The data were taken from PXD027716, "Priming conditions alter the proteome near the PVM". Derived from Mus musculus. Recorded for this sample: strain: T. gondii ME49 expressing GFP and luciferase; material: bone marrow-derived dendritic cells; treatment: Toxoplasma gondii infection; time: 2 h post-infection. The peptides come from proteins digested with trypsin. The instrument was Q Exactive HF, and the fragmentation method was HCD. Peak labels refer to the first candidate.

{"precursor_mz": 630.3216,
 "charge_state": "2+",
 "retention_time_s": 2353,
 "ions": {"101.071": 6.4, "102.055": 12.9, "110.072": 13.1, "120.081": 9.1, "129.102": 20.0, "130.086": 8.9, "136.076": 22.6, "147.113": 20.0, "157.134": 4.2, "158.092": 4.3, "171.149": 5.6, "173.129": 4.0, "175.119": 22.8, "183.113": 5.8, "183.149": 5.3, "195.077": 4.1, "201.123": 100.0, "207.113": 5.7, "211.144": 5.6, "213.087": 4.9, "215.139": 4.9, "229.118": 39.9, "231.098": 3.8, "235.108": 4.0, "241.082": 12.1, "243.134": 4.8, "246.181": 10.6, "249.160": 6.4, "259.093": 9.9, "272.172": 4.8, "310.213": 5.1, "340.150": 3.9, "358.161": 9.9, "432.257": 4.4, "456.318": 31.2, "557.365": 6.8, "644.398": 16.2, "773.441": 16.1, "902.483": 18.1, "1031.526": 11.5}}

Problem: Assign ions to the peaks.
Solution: y1 at 147.113, y2 at 246.181, y4 at 456.318, y5 at 557.365, y6 at 644.398, y7 at 773.441, y8 at 902.483, y9 at 1031.526, b2 at 229.118, b3 at 358.161, y1-H2O at 129.102, y1-NH3 at 130.086, b3-H2O at 340.150, a2 at 201.123, internal-PI-CO at 183.149, internal-PI at 211.144, internal-LE-CO at 215.139, internal-EE-CO at 231.098, internal-EE-H2O at 241.082, internal-LE at 243.134, internal-EE at 259.093, internal-PIV at 310.213, imm. E at 102.055

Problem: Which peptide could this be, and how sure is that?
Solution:
1. DLEEESTPIVK [99%]

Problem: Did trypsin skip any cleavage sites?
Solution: No missed cleavages.

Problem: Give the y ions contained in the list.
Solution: y1, y2, y4, y5, y6, y7, y8 and y9.

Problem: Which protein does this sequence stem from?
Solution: Endoplasmic reticulum transmembrane helix translocase (Atp13a1, Q9EPE9), residues 936 to 946 (not unique: other genes encoding it, 1).

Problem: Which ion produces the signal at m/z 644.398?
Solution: What appears at m/z 644.398 is y6, namely the last 6 residues (STPIVK), charge 1+.